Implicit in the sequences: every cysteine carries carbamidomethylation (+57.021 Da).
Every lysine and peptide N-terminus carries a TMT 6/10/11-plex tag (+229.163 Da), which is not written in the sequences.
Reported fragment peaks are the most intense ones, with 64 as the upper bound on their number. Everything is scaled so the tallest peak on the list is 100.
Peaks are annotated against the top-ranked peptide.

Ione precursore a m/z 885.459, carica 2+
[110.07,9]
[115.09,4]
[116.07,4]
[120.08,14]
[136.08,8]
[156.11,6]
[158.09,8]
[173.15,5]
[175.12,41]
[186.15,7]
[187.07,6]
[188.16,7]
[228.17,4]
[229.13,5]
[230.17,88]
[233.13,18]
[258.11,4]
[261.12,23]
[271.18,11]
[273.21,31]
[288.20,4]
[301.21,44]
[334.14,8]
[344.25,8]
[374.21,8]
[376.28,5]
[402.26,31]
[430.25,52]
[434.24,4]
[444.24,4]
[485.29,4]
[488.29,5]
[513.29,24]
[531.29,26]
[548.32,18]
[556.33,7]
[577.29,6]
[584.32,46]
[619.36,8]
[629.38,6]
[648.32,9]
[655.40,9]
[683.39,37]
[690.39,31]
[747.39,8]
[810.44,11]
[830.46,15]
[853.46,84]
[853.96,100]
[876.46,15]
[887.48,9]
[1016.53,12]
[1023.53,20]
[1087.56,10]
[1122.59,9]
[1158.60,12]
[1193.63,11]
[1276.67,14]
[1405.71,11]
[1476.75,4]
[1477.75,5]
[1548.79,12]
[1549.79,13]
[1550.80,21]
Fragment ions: 175.12 -> y1, 288.20 -> y2, 548.32 -> y4, 619.36 -> y5, 690.39 -> y6, 876.46 -> y8, 1023.53 -> y9, 1122.59 -> y10, 1193.63 -> y11, 301.21 -> b1, 430.25 -> b2, 577.29 -> b3, 648.32 -> b4, 747.39 -> b5, 158.09 -> y1-NH3, 271.18 -> y2-NH3, 434.24 -> y3-NH3, 531.29 -> y4-NH3, 1276.67 -> y12-CH4SO, 1405.71 -> y13-CH4SO, 513.29 -> b3-CH4SO, 584.32 -> b4-CH4SO, 683.39 -> b5-CH4SO, 830.46 -> b6-CH4SO, 887.48 -> b7-CH4SO, 1016.53 -> b8-CH4SO, 1087.56 -> b9-CH4SO, 1158.60 -> b10-CH4SO, 273.21 -> a1, 402.26 -> a2, 853.46 -> p-CH4SO^2, 258.11 -> GEA internal, 334.14 -> FGE internal, 374.21 -> PYL internal, 120.08 -> Imm-F, 136.08 -> Imm-Y, 230.17 -> intact tag, 853.96 -> p-CH4SO^2+i
Best candidate: AEM[+15.9949]AVFGEAAPYLR (confidence 0.99)
PTMs: oxidation on M3; Monoisotopic mass: 1768.9021 Da; Cleavages seen: 11 of 13; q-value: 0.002; Stretches of unproven order: G7-E8, P11-Y12

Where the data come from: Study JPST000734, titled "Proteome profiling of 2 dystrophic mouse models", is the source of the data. The sample under study is from Mus musculus. Sample conditions: strain: C57BL/6 background; material: tibialis anterior muscle; health: mixed: healthy and Duchenne muscular dystrophy models; time: 16 weeks of age; multiplexed genotypes: wild type, mdx, mdx52 (3 mice each); fraction: IEF fraction 46. Enzyme: trypsin. The spectra come from Q Exactive, and fragmentation was by HCD.